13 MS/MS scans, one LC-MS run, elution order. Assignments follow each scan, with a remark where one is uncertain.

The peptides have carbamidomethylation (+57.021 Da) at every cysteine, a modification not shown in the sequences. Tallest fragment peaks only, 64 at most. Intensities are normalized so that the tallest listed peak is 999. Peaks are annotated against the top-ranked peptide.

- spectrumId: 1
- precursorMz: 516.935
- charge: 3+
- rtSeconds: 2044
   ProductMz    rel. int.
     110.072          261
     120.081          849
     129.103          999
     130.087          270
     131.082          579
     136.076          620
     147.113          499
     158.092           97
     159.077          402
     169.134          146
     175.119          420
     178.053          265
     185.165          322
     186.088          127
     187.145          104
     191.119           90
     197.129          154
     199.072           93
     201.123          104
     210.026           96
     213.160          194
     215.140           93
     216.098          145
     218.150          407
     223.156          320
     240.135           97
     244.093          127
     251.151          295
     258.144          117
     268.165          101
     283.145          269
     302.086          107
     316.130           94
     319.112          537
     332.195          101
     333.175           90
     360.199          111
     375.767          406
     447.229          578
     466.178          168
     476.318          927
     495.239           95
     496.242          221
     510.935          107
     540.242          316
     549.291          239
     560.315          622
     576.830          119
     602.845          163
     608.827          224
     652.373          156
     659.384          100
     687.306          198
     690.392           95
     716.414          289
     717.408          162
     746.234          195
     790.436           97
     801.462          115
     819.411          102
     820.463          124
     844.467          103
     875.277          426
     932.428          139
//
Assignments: 175.119 [y_1+ +R], 360.199 [y_3+ +AN], 447.229 [y_4+ +S], 560.315 [y_5+ +L], 659.384 [y_6+ +V], 844.467 [y_8+ +QG], 608.827 [y_11++ +PM(ox)K], 186.088 [b_2+ +QG], 576.830 [y_11-CH4SO++], 316.130 [b_3-NH3+], 158.092 [a_2+], 510.935 [precursor-H2O+++], 120.081 [immonium F]
Match: QGFPM(ox)KQGVLSANR
Est. probability: 95%
Molecular formula: C66H109N21O20S | Neutral mass: 1547.783 Da

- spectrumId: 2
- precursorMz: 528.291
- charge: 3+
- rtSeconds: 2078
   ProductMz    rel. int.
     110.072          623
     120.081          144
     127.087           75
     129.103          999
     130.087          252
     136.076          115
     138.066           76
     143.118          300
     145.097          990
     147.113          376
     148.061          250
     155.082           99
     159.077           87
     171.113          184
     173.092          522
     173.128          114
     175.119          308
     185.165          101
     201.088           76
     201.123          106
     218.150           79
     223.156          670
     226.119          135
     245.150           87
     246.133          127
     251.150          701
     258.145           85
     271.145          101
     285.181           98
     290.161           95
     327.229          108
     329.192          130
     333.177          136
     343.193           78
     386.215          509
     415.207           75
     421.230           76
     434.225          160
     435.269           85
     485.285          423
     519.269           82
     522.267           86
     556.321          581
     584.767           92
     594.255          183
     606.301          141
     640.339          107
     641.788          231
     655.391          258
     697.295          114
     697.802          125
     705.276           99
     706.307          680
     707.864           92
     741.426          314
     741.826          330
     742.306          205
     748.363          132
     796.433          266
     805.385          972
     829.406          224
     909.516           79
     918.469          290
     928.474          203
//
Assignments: 175.119 [y_1+ +R], 329.192 [y_3+ +PG], 386.215 [y_4+ +G], 485.285 [y_5+ +V], 556.321 [y_6+ +A], 655.391 [y_7+ +V], 171.113 [b_2+ +LG], 829.406 [b_8+], 415.207 [b_8++], 928.474 [b_9+ +V], 143.118 [a_2+]
Match: LGKTNEGEVVAVGPGR
Est. probability: 98%
Molecular formula: C67H115N21O23 | Neutral mass: 1581.851 Da

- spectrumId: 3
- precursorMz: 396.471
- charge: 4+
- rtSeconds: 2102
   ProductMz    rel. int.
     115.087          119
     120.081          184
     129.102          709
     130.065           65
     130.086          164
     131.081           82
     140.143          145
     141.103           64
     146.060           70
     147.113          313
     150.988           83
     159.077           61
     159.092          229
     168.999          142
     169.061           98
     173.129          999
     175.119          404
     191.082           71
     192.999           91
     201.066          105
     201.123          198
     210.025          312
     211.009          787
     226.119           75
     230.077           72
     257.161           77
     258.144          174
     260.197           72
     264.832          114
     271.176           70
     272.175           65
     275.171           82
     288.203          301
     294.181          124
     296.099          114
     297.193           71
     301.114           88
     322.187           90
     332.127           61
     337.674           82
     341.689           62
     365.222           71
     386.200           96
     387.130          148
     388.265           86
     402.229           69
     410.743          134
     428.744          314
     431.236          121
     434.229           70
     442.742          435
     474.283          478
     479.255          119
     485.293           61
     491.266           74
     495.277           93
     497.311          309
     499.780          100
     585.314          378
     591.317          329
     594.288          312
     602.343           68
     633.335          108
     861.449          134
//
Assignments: 175.119 [y_1+ +R], 288.203 [y_2+ +I], 474.283 [y_3+ +W], 602.343 [y_4+ +Q], 337.674 [b_5++], 386.200 [b_6++ +P], 442.742 [b_7++ +I], 491.266 [b_8++ +P], 271.176 [y_2-NH3+], 585.314 [y_4-NH3+], 341.689 [y_5-NH3++], 434.229 [b_7-NH3++], 159.092 [immonium W]
Match: M(ox)KQNRPIPQWIR
Est. probability: 99%
Molecular formula: C70H115N23O17S | Neutral mass: 1581.855 Da

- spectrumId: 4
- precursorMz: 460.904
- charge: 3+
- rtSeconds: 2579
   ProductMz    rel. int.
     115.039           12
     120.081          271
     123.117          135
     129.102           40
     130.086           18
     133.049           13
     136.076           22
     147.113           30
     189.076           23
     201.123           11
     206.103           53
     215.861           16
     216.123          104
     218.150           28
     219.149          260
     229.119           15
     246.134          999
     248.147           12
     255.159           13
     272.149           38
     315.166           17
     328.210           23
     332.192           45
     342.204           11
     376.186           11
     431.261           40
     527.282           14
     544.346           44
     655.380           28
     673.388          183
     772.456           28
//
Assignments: 147.113 [y_1+ +K], 218.150 [y_2+ +A], 229.119 [b_2+ +ID], 129.102 [y_1-H2O+], 130.086 [y_1-NH3+], 201.123 [a_2+], 120.081 [immonium F], 136.076 [immonium Y]
Match: IDHKFDLMYAK
Est. probability: 70%
Neutral mass: 1379.690 Da

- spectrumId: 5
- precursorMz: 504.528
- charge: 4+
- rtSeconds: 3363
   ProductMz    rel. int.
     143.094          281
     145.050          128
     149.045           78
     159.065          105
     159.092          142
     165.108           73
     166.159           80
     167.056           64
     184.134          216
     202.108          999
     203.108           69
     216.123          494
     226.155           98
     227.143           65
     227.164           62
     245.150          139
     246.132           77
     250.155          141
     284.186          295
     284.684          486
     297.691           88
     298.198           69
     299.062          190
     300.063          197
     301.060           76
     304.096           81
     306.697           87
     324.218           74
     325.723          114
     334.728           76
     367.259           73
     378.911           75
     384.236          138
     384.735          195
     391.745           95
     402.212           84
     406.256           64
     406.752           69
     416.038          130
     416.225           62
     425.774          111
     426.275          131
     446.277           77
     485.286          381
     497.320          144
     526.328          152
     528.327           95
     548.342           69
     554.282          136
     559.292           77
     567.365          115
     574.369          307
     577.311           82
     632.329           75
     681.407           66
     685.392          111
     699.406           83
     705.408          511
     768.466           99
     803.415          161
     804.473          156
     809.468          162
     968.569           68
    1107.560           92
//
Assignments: 574.369 [y_5+], 705.408 [y_6+ +M], 804.473 [y_7+ +V], 1107.560 [y_10+ +GDM], 554.282 [y_10++], 632.329 [y_12++ +GV], 384.236 [b_3+ +LNR], 497.320 [b_4+ +L], 297.691 [b_5++ +P], 681.407 [b_6+ +S], 809.468 [b_8+ +AG]
Match: LNRLPSAGVGDMVMATVRK
Est. probability: 99%
Molecular formula: C85H151N27O25S2 | Neutral mass: 2014.083 Da

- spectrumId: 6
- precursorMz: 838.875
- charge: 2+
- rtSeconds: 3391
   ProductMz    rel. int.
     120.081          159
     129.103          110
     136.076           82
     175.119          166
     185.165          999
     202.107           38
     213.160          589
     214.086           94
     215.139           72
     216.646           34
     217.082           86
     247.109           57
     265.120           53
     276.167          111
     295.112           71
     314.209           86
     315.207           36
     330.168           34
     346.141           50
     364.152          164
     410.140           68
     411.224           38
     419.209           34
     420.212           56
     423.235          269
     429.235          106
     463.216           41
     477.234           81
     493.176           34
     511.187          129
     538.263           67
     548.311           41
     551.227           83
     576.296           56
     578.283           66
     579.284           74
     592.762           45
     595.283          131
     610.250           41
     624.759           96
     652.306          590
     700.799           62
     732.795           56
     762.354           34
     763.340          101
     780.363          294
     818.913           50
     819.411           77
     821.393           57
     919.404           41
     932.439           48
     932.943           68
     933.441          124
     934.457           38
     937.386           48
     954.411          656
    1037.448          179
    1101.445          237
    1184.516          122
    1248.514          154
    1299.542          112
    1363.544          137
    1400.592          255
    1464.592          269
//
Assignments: 175.119 [y_1+ +R], 276.167 [y_2+ +T], 423.235 [y_3+ +F], 954.411 [y_8+], 1101.445 [y_9+ +M(ox)], 551.227 [y_9++], 1248.514 [y_10+ +F], 624.759 [y_10++], 1363.544 [y_11+ +D], 1464.592 [y_12+ +T], 732.795 [y_12++], 213.160 [b_2+ +VI], 314.209 [b_3+ +T], 429.235 [b_4+ +D], 937.386 [y_8-NH3+], 1037.448 [y_9-CH4SO+], 1184.516 [y_10-CH4SO+], 592.762 [y_10-CH4SO++], 1299.542 [y_11-CH4SO+], 1400.592 [y_12-CH4SO+], 700.799 [y_12-CH4SO++], 411.224 [b_4-H2O+], 185.165 [a_2+], 215.139 [IT internal], 217.082 [TD internal], 295.112 [FM(ox) internal], 330.168 [ITD internal], 346.141 [TDF-H2O internal], 364.152 [TDF internal], 410.140 [DFM(ox) internal], 477.234 [ITDF internal], 511.187 [TDFM(ox) internal], 120.081 [immonium F]
Match: VITDFM(ox)CQGGD(me)FTR
Est. probability: 85%
Molecular formula: C71H109N19O24S2 | Neutral mass: 1675.735 Da

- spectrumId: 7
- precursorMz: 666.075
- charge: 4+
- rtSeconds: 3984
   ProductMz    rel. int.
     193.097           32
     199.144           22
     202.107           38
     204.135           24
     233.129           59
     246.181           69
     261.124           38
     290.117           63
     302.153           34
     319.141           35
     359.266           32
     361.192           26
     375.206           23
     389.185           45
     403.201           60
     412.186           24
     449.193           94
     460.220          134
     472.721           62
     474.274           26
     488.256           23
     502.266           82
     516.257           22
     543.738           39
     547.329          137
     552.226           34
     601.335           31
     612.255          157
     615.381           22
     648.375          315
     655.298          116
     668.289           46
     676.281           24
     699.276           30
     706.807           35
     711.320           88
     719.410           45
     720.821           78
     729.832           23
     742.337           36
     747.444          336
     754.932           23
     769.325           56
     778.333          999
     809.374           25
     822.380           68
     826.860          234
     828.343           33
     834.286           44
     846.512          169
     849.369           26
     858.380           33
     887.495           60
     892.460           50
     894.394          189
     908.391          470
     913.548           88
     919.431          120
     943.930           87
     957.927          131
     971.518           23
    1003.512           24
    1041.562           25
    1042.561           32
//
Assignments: 246.181 [y_2+ +VK], 359.266 [y_3+ +I], 547.329 [y_5+ +GM], 648.375 [y_6+ +T], 747.444 [y_7+ +V], 846.512 [y_8+ +V], 655.298 [b_11++], 720.821 [b_12++ +M], 778.333 [b_13++ +D], 826.860 [b_14++ +P], 908.391 [b_15++ +Y], 957.927 [b_16++ +V], 769.325 [b_13-H2O++], 193.097 [a_2+], 199.144 [VV internal], 233.129 [PY-CO internal], 261.124 [PY internal], 290.117 [TGM internal], 302.153 [GMI internal], 389.185 [VTGM internal], 403.201 [TGMI internal]
Match: GYFEDRRPSSNMDPYVVTGMIVK
Est. probability: 90%
Molecular formula: C117H181N31O36S2 | Neutral mass: 2660.271 Da

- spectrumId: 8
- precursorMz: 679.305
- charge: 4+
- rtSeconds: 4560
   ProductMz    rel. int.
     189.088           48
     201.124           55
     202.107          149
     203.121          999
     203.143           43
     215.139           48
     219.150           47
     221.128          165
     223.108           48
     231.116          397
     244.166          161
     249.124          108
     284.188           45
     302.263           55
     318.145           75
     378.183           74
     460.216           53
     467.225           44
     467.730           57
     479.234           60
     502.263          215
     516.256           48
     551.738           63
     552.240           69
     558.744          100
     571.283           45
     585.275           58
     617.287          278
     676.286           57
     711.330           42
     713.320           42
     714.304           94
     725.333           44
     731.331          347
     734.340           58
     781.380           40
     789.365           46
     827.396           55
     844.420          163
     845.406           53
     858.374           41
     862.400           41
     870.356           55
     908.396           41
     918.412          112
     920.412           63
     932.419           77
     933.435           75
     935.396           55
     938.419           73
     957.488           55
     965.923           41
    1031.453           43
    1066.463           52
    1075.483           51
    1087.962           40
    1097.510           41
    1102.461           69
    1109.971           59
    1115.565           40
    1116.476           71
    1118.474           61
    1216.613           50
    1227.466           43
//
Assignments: 920.412 [y_19++], 932.419 [b_11+], 870.356 [b_20-NH3++], 201.124 [a_2+]
Match: LDVGFDGGGGGGGGGKNCHGTSPGPESQR
Est. probability: 35%
Neutral mass: 2713.191 Da

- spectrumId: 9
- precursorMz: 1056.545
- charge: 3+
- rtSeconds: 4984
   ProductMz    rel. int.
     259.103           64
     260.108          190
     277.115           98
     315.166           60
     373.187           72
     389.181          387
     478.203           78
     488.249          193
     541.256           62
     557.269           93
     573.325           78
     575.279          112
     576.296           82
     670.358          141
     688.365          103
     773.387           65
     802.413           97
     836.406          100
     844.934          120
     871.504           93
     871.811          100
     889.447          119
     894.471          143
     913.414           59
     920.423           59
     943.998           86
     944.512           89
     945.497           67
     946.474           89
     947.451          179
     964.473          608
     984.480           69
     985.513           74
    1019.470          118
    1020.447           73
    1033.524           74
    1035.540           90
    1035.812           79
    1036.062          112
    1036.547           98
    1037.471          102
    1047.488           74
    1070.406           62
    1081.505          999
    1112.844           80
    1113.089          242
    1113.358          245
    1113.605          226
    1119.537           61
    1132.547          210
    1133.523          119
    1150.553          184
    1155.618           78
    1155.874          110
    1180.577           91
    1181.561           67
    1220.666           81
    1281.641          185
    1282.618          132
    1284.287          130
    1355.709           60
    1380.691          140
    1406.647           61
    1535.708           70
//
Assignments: 913.414 [y_7+], 1081.505 [y_9+ +PA], 541.256 [y_9++], 1180.577 [y_10+ +V], 1281.641 [y_11+ +T], 1380.691 [y_12+ +V], 389.181 [b_3+ +MKE], 773.387 [b_7+], 1033.524 [b_9+ +FL], 844.934 [b_16++], 894.471 [b_17++ +V], 943.998 [b_18++ +V], 985.513 [b_19-H2O++], 1035.540 [b_20-NH3++]
Match: MKEIAEAFLGKDVANAVVTVPAYFNDAQR
Est. probability: 90%
Molecular formula: C142H223N37O43S | Neutral mass: 3166.613 Da

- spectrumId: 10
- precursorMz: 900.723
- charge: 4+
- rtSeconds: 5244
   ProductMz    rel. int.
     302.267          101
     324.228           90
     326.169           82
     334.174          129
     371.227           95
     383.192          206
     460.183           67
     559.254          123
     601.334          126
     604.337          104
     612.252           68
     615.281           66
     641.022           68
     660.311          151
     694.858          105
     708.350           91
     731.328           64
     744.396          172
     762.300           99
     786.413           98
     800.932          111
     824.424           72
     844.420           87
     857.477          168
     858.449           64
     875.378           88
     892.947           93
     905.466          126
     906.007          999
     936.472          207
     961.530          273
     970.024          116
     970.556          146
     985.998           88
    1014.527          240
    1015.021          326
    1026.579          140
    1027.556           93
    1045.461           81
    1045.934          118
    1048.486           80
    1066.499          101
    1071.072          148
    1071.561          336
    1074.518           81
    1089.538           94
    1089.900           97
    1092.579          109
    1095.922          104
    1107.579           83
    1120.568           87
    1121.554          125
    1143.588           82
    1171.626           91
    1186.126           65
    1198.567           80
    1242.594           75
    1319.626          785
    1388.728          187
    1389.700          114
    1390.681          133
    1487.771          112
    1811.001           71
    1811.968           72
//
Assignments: 1388.728 [y_12+], 694.858 [y_12++], 1487.771 [y_13+ +V], 744.396 [y_13++], 800.932 [y_14++ +I], 857.477 [y_15++ +L], 1811.001 [y_16+ +P], 906.007 [y_16++], 604.337 [y_16+++], 970.024 [y_17++ +Q], 1026.579 [y_18++ +L], 1186.126 [y_21++ +STM], 334.174 [b_3+ +GIY], 601.334 [b_6+ +PAV], 961.530 [y_17-NH3++], 324.228 [PLI internal], 326.169 [DPL internal], 383.192 [PAVD internal]
Match: GIYPAVDPLDSTSTMLQPLIVGDEHYKTAQLVK
Est. probability: 90%
Molecular formula: C162H259N39O51S | Neutral mass: 3598.863 Da

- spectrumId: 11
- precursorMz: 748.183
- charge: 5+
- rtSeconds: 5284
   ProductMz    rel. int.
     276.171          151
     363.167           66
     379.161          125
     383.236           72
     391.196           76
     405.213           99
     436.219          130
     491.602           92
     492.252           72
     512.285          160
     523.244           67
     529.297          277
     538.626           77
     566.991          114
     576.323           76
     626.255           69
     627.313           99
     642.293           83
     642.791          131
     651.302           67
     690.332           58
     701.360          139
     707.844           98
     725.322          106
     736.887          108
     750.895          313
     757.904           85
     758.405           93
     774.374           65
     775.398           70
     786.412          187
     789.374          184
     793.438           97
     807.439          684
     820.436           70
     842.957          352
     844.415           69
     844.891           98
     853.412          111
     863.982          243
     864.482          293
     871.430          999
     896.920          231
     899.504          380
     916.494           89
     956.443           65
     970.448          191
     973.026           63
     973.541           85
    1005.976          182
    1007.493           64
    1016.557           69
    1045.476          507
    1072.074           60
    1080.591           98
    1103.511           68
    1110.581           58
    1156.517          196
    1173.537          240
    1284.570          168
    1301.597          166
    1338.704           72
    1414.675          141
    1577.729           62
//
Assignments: 1045.476 [y_8+], 523.244 [y_8++], 1173.537 [y_9+ +Q], 1301.597 [y_10+ +Q], 651.302 [y_10++], 1414.675 [y_11+ +L], 707.844 [y_11++], 1577.729 [y_12+ +Y], 789.374 [y_12++], 853.412 [y_13++ +Q], 896.920 [y_14++ +S], 970.448 [y_15++ +F], 1005.976 [y_16++ +A], 276.171 [b_2+ +FK], 391.196 [b_3+ +D], 956.443 [b_8+], 1103.511 [b_9+ +F], 701.360 [b_12++ +KGL], 750.895 [b_13++ +V], 807.439 [b_14++ +L], 538.626 [b_14+++], 863.982 [b_15++ +I], 576.323 [b_15+++], 899.504 [b_16++ +A], 973.026 [b_17++ +F], 1016.557 [b_18++ +S], 1080.591 [b_19++ +Q], 1156.517 [y_9-NH3+], 1284.570 [y_10-NH3+], 642.293 [y_10-H2O++], 642.791 [y_10-NH3++], 844.891 [y_13-NH3++], 1072.074 [b_19-NH3++], 363.167 [FSQ internal], 379.161 [SQY internal], 405.213 [QYL internal], 626.255 [PFDEH internal], 725.322 [PFDEHV internal], 864.482 [b_15++ isotope]
Match: FKDLGEEHFKGLVLIAFSQYLQQCPFDEHVK(me)
Est. probability: 50%
Other contenders: FKDLGEEHFKGLVLIAFSQYLQQCPFD(me)EHVK, 45%
Neutral mass: 3735.879 Da

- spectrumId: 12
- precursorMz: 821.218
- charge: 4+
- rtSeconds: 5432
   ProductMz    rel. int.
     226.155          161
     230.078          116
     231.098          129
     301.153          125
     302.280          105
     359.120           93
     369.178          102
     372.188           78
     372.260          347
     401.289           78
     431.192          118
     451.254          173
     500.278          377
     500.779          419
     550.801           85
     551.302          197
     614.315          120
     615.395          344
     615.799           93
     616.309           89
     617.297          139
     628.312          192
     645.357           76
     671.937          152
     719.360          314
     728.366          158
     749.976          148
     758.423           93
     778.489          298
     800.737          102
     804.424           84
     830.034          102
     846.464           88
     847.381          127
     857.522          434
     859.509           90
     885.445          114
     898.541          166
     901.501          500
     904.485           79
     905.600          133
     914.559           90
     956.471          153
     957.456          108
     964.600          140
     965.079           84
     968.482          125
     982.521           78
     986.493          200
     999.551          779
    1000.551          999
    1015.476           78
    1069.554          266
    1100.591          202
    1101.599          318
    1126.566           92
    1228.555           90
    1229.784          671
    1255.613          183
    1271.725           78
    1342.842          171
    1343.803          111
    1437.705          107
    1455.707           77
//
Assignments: 372.260 [y_3+ +PKK], 905.600 [y_8+], 1229.784 [y_11+ +PNI], 615.395 [y_11++], 1342.842 [y_12+ +L], 671.937 [y_12++], 749.976 [y_14++ +GV], 778.489 [y_15++ +G], 857.522 [y_17++ +AS], 964.600 [y_19++ +TI], 230.078 [b_2+ +ND], 359.120 [b_3+ +E], 956.471 [b_8+], 1069.554 [b_9+ +L], 1126.566 [b_10+ +G], 1255.613 [b_11+ +E], 628.312 [b_11++], 1455.707 [b_13+ +VT], 728.366 [b_13++], 1437.705 [b_13-H2O+], 719.360 [b_13-H2O++], 301.153 [SGGV internal]
Match: NDEELNKLLGEVTIASGGVLPNIHAVLLPKK
Est. probability: 99%
Molecular formula: C147H249N39O45 | Neutral mass: 3280.843 Da

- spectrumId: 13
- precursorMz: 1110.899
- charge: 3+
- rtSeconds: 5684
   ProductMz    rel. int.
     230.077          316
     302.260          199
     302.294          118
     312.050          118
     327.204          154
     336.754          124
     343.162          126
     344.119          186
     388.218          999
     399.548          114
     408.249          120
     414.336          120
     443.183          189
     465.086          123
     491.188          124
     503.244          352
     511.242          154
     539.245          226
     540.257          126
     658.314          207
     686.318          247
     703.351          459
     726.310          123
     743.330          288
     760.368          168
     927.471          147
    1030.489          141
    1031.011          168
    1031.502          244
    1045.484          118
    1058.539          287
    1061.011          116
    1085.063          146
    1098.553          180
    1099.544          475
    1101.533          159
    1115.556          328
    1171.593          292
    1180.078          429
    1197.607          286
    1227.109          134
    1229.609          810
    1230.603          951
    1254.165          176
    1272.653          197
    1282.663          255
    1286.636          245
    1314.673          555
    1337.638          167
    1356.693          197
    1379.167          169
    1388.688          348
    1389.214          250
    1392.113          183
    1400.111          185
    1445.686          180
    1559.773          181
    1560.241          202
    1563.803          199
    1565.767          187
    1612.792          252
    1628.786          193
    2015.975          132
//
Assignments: 388.218 [y_4+], 503.244 [y_5+ +D], 1058.539 [y_10+], 1115.556 [y_21++], 1180.078 [y_22++ +E], 1229.609 [y_23++ +V], 1559.773 [y_29++], 327.204 [b_3+ +VLN], 703.351 [b_6+ +DNF], 760.368 [b_7+ +G], 1314.673 [b_24++], 927.471 [y_9-NH3+], 1563.803 [y_15-CH4SO+], 1171.593 [y_22-NH3++], 539.245 [b_5-NH3+], 686.318 [b_6-NH3+], 743.330 [b_7-NH3+], 1356.693 [b_25-NH3++], 343.162 [LND internal], 344.119 [NDN internal], 491.188 [NDNF internal]
Match: VLNDNFGIVEGLMTTVHAM(ox)TINQLTVDGPSK
Est. probability: 60%
Other contenders: VLNDNFGIVEGLM(ox)TTVHAMTINQLTVDGPSK, 30%
Neutral mass: 3329.675 Da

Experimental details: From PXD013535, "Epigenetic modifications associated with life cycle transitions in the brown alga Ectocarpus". Organism: Ectocarpus siliculosus. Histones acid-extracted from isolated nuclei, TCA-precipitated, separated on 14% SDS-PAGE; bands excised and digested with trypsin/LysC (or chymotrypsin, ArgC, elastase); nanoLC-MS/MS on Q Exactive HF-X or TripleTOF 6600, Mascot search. Proteins were digested with trypsin. Mass spectrometer: Q Exactive HF-X. Fragmentation method: HCD.